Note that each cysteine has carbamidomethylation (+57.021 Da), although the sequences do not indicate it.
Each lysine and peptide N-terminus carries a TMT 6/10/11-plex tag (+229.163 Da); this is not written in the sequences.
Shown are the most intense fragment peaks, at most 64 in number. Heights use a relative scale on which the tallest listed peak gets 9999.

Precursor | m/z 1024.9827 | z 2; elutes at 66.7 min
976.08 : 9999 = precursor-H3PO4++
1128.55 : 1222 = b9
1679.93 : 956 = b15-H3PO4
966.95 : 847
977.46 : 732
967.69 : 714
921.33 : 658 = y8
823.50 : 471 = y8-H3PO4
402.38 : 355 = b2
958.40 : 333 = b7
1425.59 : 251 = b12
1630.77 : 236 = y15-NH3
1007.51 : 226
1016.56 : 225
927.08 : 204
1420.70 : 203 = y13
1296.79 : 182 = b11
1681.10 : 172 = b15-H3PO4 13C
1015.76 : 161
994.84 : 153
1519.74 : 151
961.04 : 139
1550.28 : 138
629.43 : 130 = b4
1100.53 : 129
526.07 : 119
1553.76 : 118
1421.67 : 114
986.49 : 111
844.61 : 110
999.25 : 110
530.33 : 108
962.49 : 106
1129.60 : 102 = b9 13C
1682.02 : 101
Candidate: GDQVSQNGLPAEQGS(+79.97)PR (confidence 99%)
Modified residues: phosphorylation on S15
Calculated mass: 2047.9527 Da
Mass error: -0.9 ppm
Intensity explained: 76%
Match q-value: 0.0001
Source protein: Spectrin beta chain, non-erythrocytic 1 (Sptbn1, Q62261)
Protein's organism: Mus musculus
Observed mass: 2047.951 Da

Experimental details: The sample analysed here came from Mus musculus. Recorded for this sample: material: striatum; treatment: L-DOPA; extract: phosphopeptide enrichment (Fe-NTA). Digestion enzyme: trypsin. Fragmentation: CID; instrument: Orbitrap Fusion. Fragment tolerance: 0.5 m/z.